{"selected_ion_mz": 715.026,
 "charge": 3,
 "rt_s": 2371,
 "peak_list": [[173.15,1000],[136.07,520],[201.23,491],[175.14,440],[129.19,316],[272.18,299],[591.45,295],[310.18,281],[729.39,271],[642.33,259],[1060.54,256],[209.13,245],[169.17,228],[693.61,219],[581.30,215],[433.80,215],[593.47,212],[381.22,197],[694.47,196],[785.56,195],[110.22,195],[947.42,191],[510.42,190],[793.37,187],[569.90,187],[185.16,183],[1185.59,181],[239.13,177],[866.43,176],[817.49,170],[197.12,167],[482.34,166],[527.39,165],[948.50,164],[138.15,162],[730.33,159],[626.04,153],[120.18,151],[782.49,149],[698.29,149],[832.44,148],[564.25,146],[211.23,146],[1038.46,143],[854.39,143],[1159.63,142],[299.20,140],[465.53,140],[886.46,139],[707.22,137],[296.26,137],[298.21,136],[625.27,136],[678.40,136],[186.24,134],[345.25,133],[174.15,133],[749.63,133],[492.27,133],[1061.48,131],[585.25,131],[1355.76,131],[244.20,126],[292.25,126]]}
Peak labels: 175.14 = y(1), 345.25 = y(3), 492.27 = y(4), 591.45 = y(5), 296.26 = y(5)^2, 793.37 = y(7), 625.27 = y(11)^2, 201.23 = b(2), 272.18 = b(3), 510.42 = b(5), 581.30 = b(6), 173.15 = a(2), 244.20 = a(3), 482.34 = a(5), 817.49 = y(15)^2 or b(16)-H2O^2, 110.22 = imm H, 120.18 = imm F
Matches:
1. TVATHALSIFGDHSDVM[Oxidation]AVR: secure
Intensity explained: 34%; Bond coverage: 10 of 19; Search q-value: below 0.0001; From protein: Probable pyruvate-flavodoxin oxidoreductase (ydbK, P52647)

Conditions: The origin of the sample is Escherichia coli. The sample: material: cell pellet; medium: Mueller-Hinton II broth; time: overnight culture. Protein digestion was performed with trypsin. MS instrument: Orbitrap Fusion Lumos | fragmentation: HCD. Fragments were measured at unit resolution, so match them within 0.5 m/z.